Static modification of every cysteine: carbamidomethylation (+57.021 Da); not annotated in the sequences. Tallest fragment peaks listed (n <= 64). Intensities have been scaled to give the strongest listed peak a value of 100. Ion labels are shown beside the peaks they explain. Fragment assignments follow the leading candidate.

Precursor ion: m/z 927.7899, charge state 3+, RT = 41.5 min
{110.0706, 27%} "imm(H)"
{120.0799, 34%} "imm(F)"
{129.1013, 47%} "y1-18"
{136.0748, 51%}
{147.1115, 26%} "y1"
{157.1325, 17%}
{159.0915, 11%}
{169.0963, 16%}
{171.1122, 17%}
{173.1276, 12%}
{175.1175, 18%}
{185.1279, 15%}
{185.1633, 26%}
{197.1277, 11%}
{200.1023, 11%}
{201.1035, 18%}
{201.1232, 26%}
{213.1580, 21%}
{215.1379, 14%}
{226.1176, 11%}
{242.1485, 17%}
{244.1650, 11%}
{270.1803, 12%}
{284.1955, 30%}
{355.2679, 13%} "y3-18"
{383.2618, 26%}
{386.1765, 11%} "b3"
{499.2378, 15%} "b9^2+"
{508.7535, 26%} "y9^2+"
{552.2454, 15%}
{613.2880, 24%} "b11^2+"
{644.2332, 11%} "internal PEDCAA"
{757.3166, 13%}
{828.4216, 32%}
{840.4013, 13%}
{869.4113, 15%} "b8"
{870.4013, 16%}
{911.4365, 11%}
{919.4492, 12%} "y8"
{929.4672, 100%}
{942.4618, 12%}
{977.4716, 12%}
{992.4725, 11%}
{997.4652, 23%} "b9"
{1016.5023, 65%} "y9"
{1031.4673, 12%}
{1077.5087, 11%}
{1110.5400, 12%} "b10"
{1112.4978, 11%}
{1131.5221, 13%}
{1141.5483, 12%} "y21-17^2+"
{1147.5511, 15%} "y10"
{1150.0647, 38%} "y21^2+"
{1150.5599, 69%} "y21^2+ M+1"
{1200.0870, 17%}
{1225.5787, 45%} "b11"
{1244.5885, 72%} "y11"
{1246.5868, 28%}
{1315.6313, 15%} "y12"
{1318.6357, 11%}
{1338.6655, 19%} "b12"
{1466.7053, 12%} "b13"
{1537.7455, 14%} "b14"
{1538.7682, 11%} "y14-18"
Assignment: FTHPVTGEQLDIQAPMPEDCAALLK 0.99
Modified residues: only the fixed ones
Chemical formula: C122H193N31O39S2
Backbone bonds with an ion: 13 of 24
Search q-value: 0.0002
Order not fixed by the main ion series: F1-H3, V5-E8, E18-L24

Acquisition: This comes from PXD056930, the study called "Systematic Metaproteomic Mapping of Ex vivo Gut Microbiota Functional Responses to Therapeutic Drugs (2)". Sample conditions: organism: human gut metagenome; material: feces (ex vivo cultured gut microbiota). Digest: trypsin. How were the spectra acquired? On Orbitrap Exploris 480, using HCD.